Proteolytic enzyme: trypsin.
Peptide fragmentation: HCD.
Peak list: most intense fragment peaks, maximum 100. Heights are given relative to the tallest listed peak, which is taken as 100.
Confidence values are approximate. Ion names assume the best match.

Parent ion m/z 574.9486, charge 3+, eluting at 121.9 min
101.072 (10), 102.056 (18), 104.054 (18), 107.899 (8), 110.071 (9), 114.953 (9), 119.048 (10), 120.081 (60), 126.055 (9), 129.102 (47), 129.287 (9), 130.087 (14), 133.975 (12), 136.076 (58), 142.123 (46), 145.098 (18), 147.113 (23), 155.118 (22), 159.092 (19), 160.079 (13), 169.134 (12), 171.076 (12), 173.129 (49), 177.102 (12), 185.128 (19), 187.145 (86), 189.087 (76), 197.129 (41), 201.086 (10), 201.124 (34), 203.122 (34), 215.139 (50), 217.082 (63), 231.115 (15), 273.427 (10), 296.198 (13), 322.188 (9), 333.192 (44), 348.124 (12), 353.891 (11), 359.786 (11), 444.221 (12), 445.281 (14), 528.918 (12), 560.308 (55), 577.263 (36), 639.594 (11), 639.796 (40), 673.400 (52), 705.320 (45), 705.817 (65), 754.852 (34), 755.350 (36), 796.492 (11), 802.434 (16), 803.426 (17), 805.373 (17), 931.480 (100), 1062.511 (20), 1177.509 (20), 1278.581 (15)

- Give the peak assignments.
  147.11 = y1 | 333.19 = y2 | 577.26 = y4 | 1062.51 = y8 | 1278.58 = y10 | 639.80 = y10++ | 705.32 = y11++ | 754.85 = y12++ | 805.37 = y13++ | 215.14 = b2 | 129.10 = y1-H2O | 130.09 = y1-NH3 | 444.22 = y3-H2O | 197.13 = b2-H2O | 296.20 = b3-H2O | 187.15 = a2 | 348.12 = int MTD | 102.06 = Imm-E | 104.05 = Imm-M | 159.09 = Imm-W | 705.82 = y11++ 13C | 755.35 = y12++ 13C

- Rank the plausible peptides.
  1. LTVMTDLEDKN(deam)EWK (prob. 0.99)

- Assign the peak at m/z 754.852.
  m/z 754.852, ion y12++, the last 12 residues (VMTDLEDKNEWK), charge 2+.